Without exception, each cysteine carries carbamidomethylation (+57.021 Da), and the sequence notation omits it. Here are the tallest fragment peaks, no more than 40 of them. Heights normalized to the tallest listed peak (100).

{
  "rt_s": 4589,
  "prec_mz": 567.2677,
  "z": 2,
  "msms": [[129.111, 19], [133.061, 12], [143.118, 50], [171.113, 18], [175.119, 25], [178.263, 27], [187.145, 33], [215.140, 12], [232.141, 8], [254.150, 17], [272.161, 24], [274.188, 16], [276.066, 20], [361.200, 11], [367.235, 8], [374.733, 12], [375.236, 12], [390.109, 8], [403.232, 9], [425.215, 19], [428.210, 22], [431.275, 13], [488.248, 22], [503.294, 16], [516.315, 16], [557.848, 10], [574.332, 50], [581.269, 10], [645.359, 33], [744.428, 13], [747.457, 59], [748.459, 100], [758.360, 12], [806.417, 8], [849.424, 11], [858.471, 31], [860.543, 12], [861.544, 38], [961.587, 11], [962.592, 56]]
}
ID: DCNVEIEVR
Match confidence: 0.99
Modified residues: only the fixed ones | Chemical formula: C45H76N14O18S | Precursor error: +2.3 ppm | From protein: Inosine-uridine preferring nucleoside hydrolase protein (iunH1, Q2KD98) | Protein's organism: Rhizobium etli | Residues the ladder does not order: D1-C2
Identified fragments: 175.119 = y1, 274.188 = y2, 276.066 = b2, 390.109 = b3, 403.232 = y3, 516.315 = y4, 645.359 = y5, 744.428 = y6, 858.471 = y7

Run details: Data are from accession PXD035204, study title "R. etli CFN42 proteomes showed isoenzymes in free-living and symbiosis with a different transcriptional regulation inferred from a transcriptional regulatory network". This sample is of Rhizobium etli CFN 42 origin. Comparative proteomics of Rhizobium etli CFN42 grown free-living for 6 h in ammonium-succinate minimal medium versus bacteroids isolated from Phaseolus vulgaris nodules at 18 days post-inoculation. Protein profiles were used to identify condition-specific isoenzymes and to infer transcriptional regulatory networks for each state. Recorded for this sample: strain: CFN42; material: free-living cells; setting: free-living culture; time: 6 h growth; medium: minimal medium with ammonium chloride and succinate. Digestion enzyme: trypsin. Spectra were acquired by HCD fragmentation; the instrument was LTQ.